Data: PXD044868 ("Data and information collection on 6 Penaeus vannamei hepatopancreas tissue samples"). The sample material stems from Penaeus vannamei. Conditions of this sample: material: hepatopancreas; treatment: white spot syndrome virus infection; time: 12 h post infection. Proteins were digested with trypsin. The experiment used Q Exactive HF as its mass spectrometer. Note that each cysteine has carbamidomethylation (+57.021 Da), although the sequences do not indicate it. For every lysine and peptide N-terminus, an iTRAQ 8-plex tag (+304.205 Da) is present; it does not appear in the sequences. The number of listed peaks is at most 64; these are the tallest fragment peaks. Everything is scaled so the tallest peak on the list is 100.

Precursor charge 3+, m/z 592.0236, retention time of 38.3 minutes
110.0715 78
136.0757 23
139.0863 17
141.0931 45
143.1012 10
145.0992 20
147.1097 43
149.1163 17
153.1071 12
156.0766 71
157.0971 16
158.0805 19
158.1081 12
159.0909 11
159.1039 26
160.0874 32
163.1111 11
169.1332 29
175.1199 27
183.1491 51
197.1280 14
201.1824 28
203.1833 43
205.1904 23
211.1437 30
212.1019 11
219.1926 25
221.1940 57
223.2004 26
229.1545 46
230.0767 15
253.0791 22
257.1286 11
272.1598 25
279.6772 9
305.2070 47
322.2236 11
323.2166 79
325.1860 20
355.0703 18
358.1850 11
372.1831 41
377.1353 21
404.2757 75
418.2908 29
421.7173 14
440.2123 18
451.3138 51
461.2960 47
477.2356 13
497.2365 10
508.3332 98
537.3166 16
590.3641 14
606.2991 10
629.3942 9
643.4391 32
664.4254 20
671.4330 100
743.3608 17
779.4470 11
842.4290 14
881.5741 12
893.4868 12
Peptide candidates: {"VGPIPINDGVGK": 0.99}
PTMs: only the fixed ones; Theoretical neutral mass: 1773.0610 Da; Precursor error: -6.8 ppm; Explained intensity: 29%; Backbone bonds with an ion: 8 of 11; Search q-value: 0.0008; Measured neutral mass: 1773.049 Da
Assigned peaks:
671.43,b4
508.33,y2
404.28,b1
451.31,y1
461.30,b2
305.21,tag ion
643.44,a4
325.19,int(PIN)
664.43,y4
881.57,b6
893.49,y6
779.45,y5